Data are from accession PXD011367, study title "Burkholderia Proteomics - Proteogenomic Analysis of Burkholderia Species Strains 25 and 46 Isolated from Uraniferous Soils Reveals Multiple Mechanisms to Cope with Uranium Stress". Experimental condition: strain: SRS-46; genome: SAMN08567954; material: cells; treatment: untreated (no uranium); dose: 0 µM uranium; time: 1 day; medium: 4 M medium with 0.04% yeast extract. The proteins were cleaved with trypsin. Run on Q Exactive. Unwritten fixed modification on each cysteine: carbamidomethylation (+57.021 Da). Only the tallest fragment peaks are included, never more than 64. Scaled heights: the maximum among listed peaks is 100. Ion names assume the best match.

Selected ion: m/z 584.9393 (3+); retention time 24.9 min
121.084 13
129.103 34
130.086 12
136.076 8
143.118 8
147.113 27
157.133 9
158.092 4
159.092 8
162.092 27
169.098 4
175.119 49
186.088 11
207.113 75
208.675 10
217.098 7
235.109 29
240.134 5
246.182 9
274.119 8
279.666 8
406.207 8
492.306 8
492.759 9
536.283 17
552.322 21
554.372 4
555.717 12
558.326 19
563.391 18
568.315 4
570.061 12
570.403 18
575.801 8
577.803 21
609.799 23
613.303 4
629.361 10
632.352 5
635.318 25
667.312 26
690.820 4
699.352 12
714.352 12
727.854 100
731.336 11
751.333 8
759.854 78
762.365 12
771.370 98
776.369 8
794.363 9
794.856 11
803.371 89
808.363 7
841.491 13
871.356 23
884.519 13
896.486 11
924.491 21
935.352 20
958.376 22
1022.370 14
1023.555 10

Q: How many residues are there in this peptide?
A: Its length is 15 residues.

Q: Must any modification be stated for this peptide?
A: Yes, it is modified: oxidation on M6.

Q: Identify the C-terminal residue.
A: It is arginine (R).

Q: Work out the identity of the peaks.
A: y1 at 175.12, y9++ at 536.28, y10++ at 609.80, y11++ at 667.31, y12++ at 731.34, y13++ at 759.85, y14++ at 803.37, b2 at 235.11, y1-NH3 at 158.09, y10-CH4SO++ at 577.80, y11-CH4SO++ at 635.32, y13-CH4SO++ at 727.85, y13-NH3++ at 751.33, y14-CH4SO++ at 771.37, y14-H2O++ at 794.36, y14-NH3++ at 794.86, b2-H2O at 217.10, b3-H2O at 274.12, a2 at 207.11

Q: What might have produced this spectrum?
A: FSGQDM[Oxidation]SERDPQALR
How sure: confident, 99%